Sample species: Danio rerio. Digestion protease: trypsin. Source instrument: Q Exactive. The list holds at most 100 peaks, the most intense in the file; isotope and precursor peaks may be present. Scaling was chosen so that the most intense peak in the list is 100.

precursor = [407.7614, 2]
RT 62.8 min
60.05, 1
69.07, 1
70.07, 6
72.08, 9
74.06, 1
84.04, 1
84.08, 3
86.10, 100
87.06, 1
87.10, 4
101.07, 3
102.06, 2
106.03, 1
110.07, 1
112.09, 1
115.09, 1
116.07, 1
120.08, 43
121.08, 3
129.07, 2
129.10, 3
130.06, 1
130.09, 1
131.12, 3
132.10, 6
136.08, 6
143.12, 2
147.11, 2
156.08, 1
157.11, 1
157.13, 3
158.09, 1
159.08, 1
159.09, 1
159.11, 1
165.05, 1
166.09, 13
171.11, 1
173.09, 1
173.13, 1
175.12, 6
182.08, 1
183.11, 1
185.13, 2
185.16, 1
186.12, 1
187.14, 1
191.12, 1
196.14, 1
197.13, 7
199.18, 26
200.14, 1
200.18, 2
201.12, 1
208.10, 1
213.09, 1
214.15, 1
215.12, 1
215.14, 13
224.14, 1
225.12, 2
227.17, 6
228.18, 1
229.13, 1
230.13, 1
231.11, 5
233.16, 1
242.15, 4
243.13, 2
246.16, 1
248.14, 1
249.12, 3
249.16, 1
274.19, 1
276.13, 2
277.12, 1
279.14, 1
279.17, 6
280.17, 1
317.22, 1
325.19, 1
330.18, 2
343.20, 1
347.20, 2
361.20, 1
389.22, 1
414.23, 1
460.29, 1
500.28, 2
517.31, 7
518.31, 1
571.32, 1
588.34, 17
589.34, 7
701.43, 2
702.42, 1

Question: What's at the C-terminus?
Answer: R, arginine.

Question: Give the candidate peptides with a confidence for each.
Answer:
#1 LLAGLTAR (confidence 99%)

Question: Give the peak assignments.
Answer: 175.12 y1 | 246.16 y2 | 347.20 y3 | 460.29 y4 | 517.31 y5 | 588.34 y6 | 701.43 y7 | 227.17 b2 | 157.11 y1-H2O | 158.09 y1-NH3 | 229.13 y2-NH3 | 330.18 y3-NH3 | 500.28 y5-NH3 | 571.32 y6-NH3 | 199.18 a2 | 101.07 int AG-CO | 129.07 int AG | 143.12 int GL-CO | 157.13 int LA-CO | 171.11 int GL | 173.09 int TA | 185.13 int LA | 187.14 int LT-CO | 197.13 int LT-H2O | 215.14 int LT | 242.15 int LAG | 343.20 int AGLT | 74.06 T immonium | 86.10 L/I immonium | 112.09 R-NH3 immonium | 87.10 L/I immonium isotope | 200.18 a2 isotope | 228.18 b2 isotope | 230.13 y2-NH3 isotope | 518.31 y5 isotope | 589.34 y6 isotope

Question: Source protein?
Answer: Titin isoform X1 (ttn.1, A0AC58GHJ4), residues 7970 to 7977.

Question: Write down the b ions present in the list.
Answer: b2.